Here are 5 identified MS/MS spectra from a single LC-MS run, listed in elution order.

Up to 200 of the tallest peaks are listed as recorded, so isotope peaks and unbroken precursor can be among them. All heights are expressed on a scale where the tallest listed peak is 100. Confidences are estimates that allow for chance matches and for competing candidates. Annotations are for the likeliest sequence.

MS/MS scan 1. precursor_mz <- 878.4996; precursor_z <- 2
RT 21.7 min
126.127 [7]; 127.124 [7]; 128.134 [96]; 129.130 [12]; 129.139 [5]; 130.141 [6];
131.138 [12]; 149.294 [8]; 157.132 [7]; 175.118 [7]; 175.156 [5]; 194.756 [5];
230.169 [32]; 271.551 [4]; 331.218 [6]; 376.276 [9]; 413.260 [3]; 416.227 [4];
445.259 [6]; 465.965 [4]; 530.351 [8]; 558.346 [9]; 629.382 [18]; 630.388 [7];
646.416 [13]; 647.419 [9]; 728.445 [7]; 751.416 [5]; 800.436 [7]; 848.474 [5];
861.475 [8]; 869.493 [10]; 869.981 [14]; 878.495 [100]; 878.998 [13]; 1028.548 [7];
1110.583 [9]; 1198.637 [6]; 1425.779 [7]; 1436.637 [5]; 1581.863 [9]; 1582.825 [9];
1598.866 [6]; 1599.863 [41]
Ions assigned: y1 175.118; y3 646.416; b1 331.218; b2 445.259; b3 558.346; b4 629.382; b5 728.445; b6-NH3 848.474; a3 530.351; precursor-NH3^2 869.493; cleaved tag 230.169; reporter 126.127; reporter 127.124; reporter 128.134; reporter 129.130; reporter 129.139; reporter 130.141; reporter 131.138; b4+i 630.388; y3+i 647.419
Putative IDs:
1) [TMT6plex]-TNLAVHEDK[TMT6plex]NR as its M+1 isotope | 0.98
Mods: a TMT 6/10/11-plex tag on the N-terminus and a TMT 6/10/11-plex tag on K9

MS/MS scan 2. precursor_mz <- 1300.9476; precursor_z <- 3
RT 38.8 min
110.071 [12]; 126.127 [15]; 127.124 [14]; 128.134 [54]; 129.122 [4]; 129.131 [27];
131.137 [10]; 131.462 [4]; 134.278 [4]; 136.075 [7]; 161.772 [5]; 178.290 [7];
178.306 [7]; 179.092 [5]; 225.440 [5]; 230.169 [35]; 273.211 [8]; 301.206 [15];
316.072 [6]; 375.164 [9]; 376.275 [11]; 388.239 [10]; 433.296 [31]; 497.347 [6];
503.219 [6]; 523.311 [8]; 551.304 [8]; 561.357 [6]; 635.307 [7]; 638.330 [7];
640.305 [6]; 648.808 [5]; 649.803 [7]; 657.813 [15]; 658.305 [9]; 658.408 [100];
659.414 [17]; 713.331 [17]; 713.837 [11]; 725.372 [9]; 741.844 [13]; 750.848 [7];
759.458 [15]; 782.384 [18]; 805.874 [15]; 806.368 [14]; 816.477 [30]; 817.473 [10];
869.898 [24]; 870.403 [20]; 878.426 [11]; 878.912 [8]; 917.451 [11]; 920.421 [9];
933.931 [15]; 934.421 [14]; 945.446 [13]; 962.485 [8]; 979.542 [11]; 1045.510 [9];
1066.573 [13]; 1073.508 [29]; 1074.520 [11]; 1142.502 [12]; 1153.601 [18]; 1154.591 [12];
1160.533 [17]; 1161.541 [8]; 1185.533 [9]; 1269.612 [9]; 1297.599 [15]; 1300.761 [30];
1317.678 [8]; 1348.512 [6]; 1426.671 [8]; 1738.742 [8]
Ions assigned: y1 376.275; y2 433.296; y3 561.357; y4 658.408; y5 759.458; y6 816.477; y7 979.542; y8 1066.573; y9 1153.601; b1 301.206; b2 388.239; b3 551.304; b4 638.330; b5 725.372; b6 782.384; b7 945.446; b8 1073.508; b9 1160.533; b10 1297.599; b11^2 713.331; b12^2 741.844; b13^2 805.874; b14^2 869.898; b15^2 933.931; y14-H2O^2 878.426; y14-NH3^2 878.912; b10-H2O^2 640.305; a1 273.211; a3 523.311; a7 917.451; a8 1045.510; a10 1269.612; int(PYN) 375.164; imm. H 110.071; imm. Y 136.075; cleaved tag 230.169; reporter 126.127; reporter 127.124; reporter 128.134; reporter 129.131; reporter 131.137; y4+i 659.414; b11^2+i 713.837; y6+i 817.473; b14^2+i 870.403; b8+i 1074.520; b9+i 1161.541
Putative IDs:
1) [TMT6plex]-ASYSSGYQSHQGQQQPYNQSQYSSYGTPQGK[TMT6plex] as its M+1 isotope | 0.85
2) [TMT6plex]-ASYSSGYQSHQGQQQPYN[Deamidated]QSQYSSYGTPQGK[TMT6plex] | 0.10
A deamidated peptide is hard to tell from a heavier isotope of the unmodified one.
Mods: a TMT 6/10/11-plex tag on the N-terminus and a TMT 6/10/11-plex tag on K31
Protein's organism: Mus musculus

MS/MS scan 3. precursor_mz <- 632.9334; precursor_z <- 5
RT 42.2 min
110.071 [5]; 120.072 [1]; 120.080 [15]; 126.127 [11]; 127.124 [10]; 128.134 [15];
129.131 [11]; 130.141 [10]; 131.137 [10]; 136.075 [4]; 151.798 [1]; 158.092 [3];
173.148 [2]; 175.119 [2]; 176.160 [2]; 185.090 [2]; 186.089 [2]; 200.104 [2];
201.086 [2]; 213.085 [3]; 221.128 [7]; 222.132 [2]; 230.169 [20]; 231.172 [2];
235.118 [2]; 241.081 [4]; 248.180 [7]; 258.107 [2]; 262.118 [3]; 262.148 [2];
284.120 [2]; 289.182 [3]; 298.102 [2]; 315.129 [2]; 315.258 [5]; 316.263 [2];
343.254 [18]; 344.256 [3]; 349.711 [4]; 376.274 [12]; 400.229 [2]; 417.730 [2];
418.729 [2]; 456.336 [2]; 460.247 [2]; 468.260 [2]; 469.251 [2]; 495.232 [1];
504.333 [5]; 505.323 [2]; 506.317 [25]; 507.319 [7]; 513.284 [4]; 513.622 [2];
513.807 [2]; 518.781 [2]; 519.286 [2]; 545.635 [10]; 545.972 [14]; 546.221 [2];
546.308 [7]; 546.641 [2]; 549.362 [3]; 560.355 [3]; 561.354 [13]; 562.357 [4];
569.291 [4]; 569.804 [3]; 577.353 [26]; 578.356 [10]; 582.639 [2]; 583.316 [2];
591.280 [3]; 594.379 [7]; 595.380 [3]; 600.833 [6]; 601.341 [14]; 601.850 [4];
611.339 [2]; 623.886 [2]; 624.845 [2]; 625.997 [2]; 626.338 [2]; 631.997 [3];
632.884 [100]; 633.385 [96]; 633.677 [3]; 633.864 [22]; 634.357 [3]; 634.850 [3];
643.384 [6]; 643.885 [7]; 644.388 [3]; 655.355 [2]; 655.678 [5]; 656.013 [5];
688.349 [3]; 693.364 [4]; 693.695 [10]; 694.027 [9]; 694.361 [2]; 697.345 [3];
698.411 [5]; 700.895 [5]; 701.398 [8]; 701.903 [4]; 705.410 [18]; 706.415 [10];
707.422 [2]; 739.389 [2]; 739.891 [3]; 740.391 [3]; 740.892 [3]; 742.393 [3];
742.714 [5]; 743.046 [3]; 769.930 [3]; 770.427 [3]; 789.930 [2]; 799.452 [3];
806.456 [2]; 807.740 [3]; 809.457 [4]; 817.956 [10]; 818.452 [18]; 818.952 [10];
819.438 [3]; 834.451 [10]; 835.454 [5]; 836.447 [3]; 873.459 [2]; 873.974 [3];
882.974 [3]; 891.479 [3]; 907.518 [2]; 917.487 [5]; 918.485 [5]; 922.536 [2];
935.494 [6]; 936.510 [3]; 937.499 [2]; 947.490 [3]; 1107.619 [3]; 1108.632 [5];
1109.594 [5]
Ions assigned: y1 376.274; y2 504.333; y3 561.354; y4 698.411; y4^2 349.711; y5 799.452; y5^2 400.229; y7^2 643.384; y8^2 700.895; y9^3 513.284; y10^2 817.956; y10^3 545.635; y13^3 655.355; y14^3 693.364; y15^3 742.393; b1 343.254; b2 506.317; b3 577.353; b4 705.410; b5 834.451; b6 935.494; y11-H2O^2 873.459; y11-NH3^2 873.974; b6-H2O 917.487; a1 315.258; a3 549.362; a5 806.456; int(NA-CO) 158.092; int(NA) 186.089; int(AQ) 200.104; int(AE) 201.086; int(PH) 235.118; int(QE) 258.107; int(FN) 262.118; int(NAE) 315.129; int(HDK[TMT6plex]E) 739.389; int(PHDK[TMT6plex]E) 836.447; imm. H 110.071; imm. F 120.080; imm. Y 136.075; cleaved tag 230.169; reporter 126.127; reporter 127.124; reporter 128.134; reporter 129.131; reporter 130.141; reporter 131.137; cleaved tag+i 231.172; a1+i 316.263; b1+i 344.256; b2+i 507.319; y9^3+i 513.622; y10^3+i 545.972; y10^3+2i 546.308; y10^3+3i 546.641; y3+i 562.357; b3+i 578.356; y7^2+i 643.885; y7^2+2i 644.388; y14^3+i 693.695; y14^3+2i 694.027; y14^3+3i 694.361; y8^2+i 701.398; y8^2+2i 701.903; b4+i 706.415; b4+2i 707.422; int(HDK[TMT6plex]E)+i 740.391; y10^2+i 818.452; y10^2+2i 818.952; b5+i 835.454; b6-H2O+i 918.485
Putative IDs:
1) [TMT6plex]-IYAQETFNAEEPHDK[TMT6plex]ETHGQK[TMT6plex] as its M+1 isotope | 0.98
Mods: a TMT 6/10/11-plex tag on the N-terminus, a TMT 6/10/11-plex tag on K15 and a TMT 6/10/11-plex tag on K21
Protein's organism: Mus musculus

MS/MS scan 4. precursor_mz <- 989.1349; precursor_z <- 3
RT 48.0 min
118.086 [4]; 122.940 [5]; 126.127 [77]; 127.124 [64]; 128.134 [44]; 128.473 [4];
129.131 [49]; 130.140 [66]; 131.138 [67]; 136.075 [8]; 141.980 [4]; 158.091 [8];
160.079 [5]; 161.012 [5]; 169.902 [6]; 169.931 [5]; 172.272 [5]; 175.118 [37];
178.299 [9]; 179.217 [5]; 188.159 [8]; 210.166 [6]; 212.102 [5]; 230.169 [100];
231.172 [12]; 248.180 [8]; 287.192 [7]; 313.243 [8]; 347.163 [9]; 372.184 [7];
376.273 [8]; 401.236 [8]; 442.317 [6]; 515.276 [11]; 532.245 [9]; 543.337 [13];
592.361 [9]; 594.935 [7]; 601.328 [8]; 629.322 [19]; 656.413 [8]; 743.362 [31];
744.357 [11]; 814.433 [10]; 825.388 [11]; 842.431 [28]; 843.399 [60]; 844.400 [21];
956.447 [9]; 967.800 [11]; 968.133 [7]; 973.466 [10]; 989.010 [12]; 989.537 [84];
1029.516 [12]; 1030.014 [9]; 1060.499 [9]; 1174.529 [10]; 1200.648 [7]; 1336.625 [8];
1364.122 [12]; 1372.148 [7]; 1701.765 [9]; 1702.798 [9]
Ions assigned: y1 175.118; y3 347.163; b1 287.192; b2 401.236; b3 515.276; b4 629.322; b5 743.362; b6 842.431; b7 973.466; b8 1060.499; b9 1174.529; b14^2 1029.516; y1-NH3 158.091; y9-CH4SO 843.399; y10-CH4SO 1200.648; b6-NH3 825.388; b7-NH3 956.447; a4 601.328; a6 814.433; int(AYK[TMT6plex]) 592.361; imm. Y 136.075; cleaved tag 230.169; reporter 126.127; reporter 127.124; reporter 128.134; reporter 129.131; reporter 130.140; reporter 131.138; cleaved tag+i 231.172; y9-CH4SO+i 844.400; b14^2+i 1030.014
Putative IDs:
1) [TMT6plex]-GNNNNVMSNYEAYK[TMT6plex]PSTGAM[Oxidation]GDR as its M+1 isotope | 0.90
Mods: a TMT 6/10/11-plex tag on the N-terminus, a TMT 6/10/11-plex tag on K14 and oxidation on M20
Protein's organism: Mus musculus

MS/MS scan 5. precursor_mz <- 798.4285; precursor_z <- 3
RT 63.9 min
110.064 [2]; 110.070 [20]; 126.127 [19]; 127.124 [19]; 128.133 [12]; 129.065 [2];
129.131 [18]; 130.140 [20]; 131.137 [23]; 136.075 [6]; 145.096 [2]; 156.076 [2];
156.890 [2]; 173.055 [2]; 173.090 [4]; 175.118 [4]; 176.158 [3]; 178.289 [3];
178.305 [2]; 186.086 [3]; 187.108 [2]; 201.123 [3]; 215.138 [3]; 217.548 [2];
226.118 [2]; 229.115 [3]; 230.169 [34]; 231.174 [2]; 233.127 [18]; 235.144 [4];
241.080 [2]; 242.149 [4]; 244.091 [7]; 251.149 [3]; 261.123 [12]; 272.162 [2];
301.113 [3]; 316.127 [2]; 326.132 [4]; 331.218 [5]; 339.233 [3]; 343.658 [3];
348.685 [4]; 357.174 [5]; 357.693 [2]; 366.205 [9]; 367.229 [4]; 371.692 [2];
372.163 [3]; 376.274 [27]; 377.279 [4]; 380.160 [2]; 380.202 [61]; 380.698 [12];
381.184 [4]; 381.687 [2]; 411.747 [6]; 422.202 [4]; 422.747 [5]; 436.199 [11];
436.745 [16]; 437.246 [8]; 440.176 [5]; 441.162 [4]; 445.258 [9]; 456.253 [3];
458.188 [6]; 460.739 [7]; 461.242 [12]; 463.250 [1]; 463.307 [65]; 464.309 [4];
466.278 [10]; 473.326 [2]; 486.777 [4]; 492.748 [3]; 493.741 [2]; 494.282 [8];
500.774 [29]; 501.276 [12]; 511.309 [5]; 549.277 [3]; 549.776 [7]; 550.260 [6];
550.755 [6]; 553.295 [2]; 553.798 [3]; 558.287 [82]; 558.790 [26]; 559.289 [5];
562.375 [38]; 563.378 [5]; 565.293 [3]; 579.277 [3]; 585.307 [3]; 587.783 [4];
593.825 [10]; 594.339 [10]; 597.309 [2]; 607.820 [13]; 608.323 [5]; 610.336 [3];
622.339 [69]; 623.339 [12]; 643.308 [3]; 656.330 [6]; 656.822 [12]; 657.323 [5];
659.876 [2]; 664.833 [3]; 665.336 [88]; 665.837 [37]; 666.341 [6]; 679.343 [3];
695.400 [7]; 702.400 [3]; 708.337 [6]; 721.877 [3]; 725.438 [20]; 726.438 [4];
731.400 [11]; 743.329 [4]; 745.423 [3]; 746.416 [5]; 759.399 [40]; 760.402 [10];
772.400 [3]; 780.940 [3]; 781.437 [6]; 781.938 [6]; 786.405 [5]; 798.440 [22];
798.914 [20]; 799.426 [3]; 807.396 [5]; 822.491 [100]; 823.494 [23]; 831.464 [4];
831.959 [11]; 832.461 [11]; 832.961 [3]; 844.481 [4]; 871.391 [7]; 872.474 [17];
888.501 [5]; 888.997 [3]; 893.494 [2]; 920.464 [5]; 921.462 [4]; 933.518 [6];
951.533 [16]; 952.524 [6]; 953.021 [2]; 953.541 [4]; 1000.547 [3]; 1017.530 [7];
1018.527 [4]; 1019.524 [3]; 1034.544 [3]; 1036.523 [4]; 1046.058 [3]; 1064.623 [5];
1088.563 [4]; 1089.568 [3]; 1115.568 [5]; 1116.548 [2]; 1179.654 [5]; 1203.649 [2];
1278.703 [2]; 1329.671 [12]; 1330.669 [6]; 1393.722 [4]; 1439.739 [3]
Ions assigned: y1 376.274; y2 463.307; y3 562.375; y4 725.438; y5 822.491; y5^2 411.747; y6 951.533; y7 1064.623; y8 1179.654; y9 1278.703; b1 331.218; b2 494.282; b3 622.339; b4 759.399; b4^2 380.202; b5 872.474; b5^2 436.745; b6 1000.547; b6^2 500.774; b7 1115.568; b7^2 558.287; b8^2 607.820; b9 1329.671; b9^2 665.336; b10^2 721.877; b11^2 786.405; y6-H2O 933.518; b4-NH3^2 371.692; b7-H2O^2 549.277; b7-NH3^2 549.776; b9-H2O^2 656.330; b9-NH3^2 656.822; a3 594.339; a4 731.400; int(VS) 187.108; int(PY-CO) 233.127; int(LQ) 242.149; int(QD) 244.091; int(HL) 251.149; int(PY) 261.123; int(LQD) 357.174; int(QDVD) 458.188; imm. H 110.070; imm. Y 136.075; cleaved tag 230.169; reporter 126.127; reporter 127.124; reporter 128.133; reporter 129.131; reporter 130.140; reporter 131.137; cleaved tag+i 231.174; y1+i 377.279; b5^2+i 437.246; y2+i 464.309; b6^2+i 501.276; b7^2+i 558.790; b7^2+2i 559.289; y3+i 563.378; b8^2+i 608.323; b3+i 623.339; b9-NH3^2+i 657.323; b9^2+i 665.837; b9^2+2i 666.341; y4+i 726.438; b4+i 760.402; y5+i 823.494; b9+i 1330.669
Putative IDs:
1) [TMT6plex]-TYQHLQDVDIEPYVSK[TMT6plex] | 0.99
Mods: a TMT 6/10/11-plex tag on the N-terminus and a TMT 6/10/11-plex tag on K16
Precursor error: -1.8 ppm
Specificity: one end was not made by the enzyme

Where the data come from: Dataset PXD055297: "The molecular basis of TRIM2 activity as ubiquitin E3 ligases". The study covers Homo sapiens and Mus musculus. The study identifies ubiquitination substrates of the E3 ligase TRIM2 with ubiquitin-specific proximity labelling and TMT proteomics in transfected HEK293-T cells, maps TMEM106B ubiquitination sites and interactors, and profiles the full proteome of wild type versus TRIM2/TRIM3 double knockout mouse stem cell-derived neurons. Sample details: method: TMT isobaric labelling, high pH reversed-phase fractionation, nanoLC-MS/MS DDA; fraction: fraction 11. Proteins were subjected to digestion with trypsin. These are HCD spectra.